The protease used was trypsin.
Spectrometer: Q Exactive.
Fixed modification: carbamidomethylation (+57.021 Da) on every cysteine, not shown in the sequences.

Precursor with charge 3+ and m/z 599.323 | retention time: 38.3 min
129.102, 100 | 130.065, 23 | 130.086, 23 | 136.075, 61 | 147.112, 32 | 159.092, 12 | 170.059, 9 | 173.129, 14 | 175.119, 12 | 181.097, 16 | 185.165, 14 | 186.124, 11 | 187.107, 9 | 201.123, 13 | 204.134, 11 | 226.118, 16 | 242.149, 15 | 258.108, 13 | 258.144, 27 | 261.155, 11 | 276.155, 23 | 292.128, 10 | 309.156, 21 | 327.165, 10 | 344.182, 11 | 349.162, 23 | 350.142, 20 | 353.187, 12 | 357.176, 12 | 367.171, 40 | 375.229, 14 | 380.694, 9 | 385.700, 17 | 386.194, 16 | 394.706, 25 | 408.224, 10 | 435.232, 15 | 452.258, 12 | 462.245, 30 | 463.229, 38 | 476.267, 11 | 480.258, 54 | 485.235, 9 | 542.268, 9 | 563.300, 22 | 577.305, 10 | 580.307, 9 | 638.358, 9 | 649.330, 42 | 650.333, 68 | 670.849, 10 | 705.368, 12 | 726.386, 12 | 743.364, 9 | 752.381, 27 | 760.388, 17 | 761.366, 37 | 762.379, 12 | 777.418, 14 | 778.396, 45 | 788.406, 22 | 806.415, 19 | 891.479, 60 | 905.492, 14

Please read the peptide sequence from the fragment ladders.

The precursor is at m/z 599.323, its charge is 3+, and its neutral mass is 1794.947 Da.

The y ions, taken from the C-terminus, build up from water plus a proton (19.018):
y1 147.112: +128.094 = K
y2 276.155: +129.043 = E
y3 375.229: +99.074 = V
y4 476.267: +101.038 = T
y5 563.300: +87.033 = S
y6 650.333: +87.033 = S
y7 778.396: +128.063 = Q
y8 891.479: +113.083 = L/I
The last y ion falls 904.48 short of MH+, which corresponds to a stretch that the mass alone does not identify

Reading the b ions from the N-terminus, with a proton (1.007) as the start:
b(n) 367.171: +366.164 = a stretch that the mass alone does not identify
b(n) 480.258: +113.087 = L/I
b(n) 577.305: +97.047 = P
b(n) 705.368: +128.063 = Q
b(n) 806.415: +101.047 = T
b(n) 905.492: +99.077 = V

That gives {366.164}LPQTVLQSSTVEK; these steps do not settle the rest. Each L may be isoleucine.

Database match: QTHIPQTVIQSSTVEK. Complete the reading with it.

- QTH: calculated 366.165, observed 366.164
Calculated mass 1794.948 Da; observed 1794.947 Da.

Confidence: confident
Identified fragments: y1 = 147.112, y2 = 276.155, y3 = 375.229, y4 = 476.267, y5 = 563.300, y6 = 650.333, y7 = 778.396, y8 = 891.479, b3 = 367.171, b4 = 480.258, b5 = 577.305, b6 = 705.368, b6^2+ = 353.187, b7 = 806.415, b8 = 905.492, y1-H2O = 129.102, y1-NH3 = 130.086, y2-H2O = 258.144, y7-H2O = 760.388, y7-NH3 = 761.366, y7-H2O^2+ = 380.694, b3-H2O = 349.162, b3-NH3 = 350.142, b4-H2O = 462.245, b4-NH3 = 463.229, b6-H2O^2+ = 344.182, b7-H2O = 788.406, b7-H2O^2+ = 394.706, b14-NH3^2+ = 752.381, a4 = 452.258, int(TV-CO) = 173.129, int(TV) = 201.123, int(PQ) = 226.118, int(IQ) = 242.149, int(PQT-H2O) = 309.156, int(PQT) = 327.165